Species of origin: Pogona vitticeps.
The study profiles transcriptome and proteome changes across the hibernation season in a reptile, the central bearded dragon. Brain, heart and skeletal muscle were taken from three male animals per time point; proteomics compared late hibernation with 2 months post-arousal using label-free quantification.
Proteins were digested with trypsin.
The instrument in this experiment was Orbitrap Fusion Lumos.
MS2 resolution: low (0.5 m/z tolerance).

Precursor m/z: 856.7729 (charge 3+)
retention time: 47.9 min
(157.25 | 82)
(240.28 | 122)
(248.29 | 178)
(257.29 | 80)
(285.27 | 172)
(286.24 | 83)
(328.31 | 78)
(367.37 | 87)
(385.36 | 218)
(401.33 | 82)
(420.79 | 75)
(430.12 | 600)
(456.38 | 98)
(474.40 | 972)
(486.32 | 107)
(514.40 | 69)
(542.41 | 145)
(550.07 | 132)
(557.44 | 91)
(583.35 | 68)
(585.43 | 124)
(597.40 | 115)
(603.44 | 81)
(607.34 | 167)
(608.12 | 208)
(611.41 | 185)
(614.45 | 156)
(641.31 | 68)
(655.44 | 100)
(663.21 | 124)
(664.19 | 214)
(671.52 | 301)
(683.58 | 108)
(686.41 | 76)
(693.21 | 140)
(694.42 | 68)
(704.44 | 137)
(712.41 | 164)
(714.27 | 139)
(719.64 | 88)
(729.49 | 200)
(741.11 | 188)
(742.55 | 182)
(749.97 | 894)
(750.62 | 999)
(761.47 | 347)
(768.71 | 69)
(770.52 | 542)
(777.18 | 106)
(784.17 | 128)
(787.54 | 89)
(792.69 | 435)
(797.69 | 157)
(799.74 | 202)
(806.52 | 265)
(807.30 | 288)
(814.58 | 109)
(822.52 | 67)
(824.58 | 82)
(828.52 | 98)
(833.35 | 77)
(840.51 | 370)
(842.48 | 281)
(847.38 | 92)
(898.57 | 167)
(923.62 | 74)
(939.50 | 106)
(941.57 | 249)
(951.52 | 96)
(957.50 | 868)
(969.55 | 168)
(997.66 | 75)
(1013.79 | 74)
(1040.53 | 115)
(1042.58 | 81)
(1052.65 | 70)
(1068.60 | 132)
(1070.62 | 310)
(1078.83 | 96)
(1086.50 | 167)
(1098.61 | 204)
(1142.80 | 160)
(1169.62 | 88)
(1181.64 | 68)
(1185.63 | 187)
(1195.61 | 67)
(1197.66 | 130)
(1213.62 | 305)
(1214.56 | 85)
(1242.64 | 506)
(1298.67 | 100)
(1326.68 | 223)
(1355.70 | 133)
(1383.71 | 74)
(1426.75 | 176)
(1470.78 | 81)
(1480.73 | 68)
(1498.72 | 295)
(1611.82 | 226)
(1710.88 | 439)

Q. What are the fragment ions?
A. 157.25 = b2 | 248.29 = y2 | 285.27 = b3 | 474.40 = y4 | 514.40 = a5 | 542.41 = b5 | 550.07 = b10^2 | 603.44 = y5 or b17^3 | 607.34 = b11^2 | 664.19 = b12^2 | 671.52 = b6 | 683.58 = b13-H2O^2 | 686.41 = y6-H2O | 704.44 = y6 | 719.64 = y20^3 | 741.11 = b14-H2O^2 | 749.97 = b14^2 | 761.47 = y7 | 770.52 = b7 | 806.52 = b15^2 | 898.57 = b8 | 939.50 = y9-H2O | 941.57 = a9 | 951.52 = b9-H2O | 957.50 = y9 | 969.55 = b9 | 1052.65 = y10-H2O | 1070.62 = y10 | 1078.83 = y20^2 | 1098.61 = b10 | 1142.80 = y21^2 | 1185.63 = y11 | 1195.61 = b11-H2O | 1197.66 = y22-H2O^2 | 1213.62 = b11 | 1214.56 = b11 isotope | 1242.64 = y12 | 1326.68 = b12 | 1355.70 = y13 | 1383.71 = b13 | 1470.78 = y14 | 1480.73 = b14-H2O | 1498.72 = b14 | 1611.82 = b15 | 1710.88 = b16

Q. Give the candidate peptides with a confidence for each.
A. GVQKEEVKAEDLGDIVPGTEPETK
Estimated probability: 0.99
Alternatives: n/a

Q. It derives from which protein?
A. Complement C3 (C3, A0ABM5FQH8), residues 947 to 970.

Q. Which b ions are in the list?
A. b2, b3, b5, b6, b7, b8, b9, b10, b11, b12, b13, b14, b15 and b16.